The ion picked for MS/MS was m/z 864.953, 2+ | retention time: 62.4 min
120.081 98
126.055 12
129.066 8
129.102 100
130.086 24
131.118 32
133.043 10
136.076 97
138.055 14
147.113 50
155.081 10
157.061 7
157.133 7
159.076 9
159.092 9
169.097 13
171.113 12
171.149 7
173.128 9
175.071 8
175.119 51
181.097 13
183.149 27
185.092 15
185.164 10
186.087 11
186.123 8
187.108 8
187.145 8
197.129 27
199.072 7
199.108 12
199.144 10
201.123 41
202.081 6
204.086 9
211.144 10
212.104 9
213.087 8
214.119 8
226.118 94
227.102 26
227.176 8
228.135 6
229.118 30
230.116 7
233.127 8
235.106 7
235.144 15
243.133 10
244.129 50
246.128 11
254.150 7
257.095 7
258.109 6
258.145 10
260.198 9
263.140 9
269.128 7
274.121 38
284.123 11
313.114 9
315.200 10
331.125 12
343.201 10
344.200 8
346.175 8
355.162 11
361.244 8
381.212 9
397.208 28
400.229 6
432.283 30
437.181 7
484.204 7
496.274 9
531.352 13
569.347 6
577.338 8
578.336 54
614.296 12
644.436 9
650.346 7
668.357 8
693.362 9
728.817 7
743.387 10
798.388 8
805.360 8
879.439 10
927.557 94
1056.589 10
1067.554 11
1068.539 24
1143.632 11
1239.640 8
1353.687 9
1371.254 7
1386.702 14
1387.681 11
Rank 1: GSVVENSEPGELVATLK [high]
Modified residues: none
Monoisotopic mass: 1727.8941 Da
From protein: Protocadherin Fat 2 (FAT2, Q9NYQ8)
Organism: Homo sapiens
Observed mass: 1727.891 Da
Peak assignments: 129.102 -> y1-H2O; 130.086 -> y1-NH3; 147.113 -> y1; 226.118 -> b3-H2O; 244.129 -> b3; 260.198 -> y2; 284.123 -> int(EPG); 313.114 -> int(ENS-H2O); 331.125 -> int(ENS); 343.201 -> b4; 361.244 -> y3; 397.208 -> int(PGEL); 432.283 -> y4; 496.274 -> int(PGELV); 531.352 -> y5; 644.436 -> y6; 743.387 -> y14^2; 927.557 -> y9; 1056.589 -> y10; 1143.632 -> y11; 1239.640 -> y12-H2O; 1386.702 -> y13

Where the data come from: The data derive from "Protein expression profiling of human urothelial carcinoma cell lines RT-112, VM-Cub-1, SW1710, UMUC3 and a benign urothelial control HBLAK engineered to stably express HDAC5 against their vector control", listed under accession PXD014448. Source species: Homo sapiens. Conditions of this sample: strain: VM-CUB-1; material: cultured cells; genotype: empty vector control; health: urothelial carcinoma; medium: DMEM GlutaMAX with 10% fetal calf serum. Protein digestion was performed with trypsin. Tandem mass spectra were obtained on Q Exactive by means of HCD fragmentation.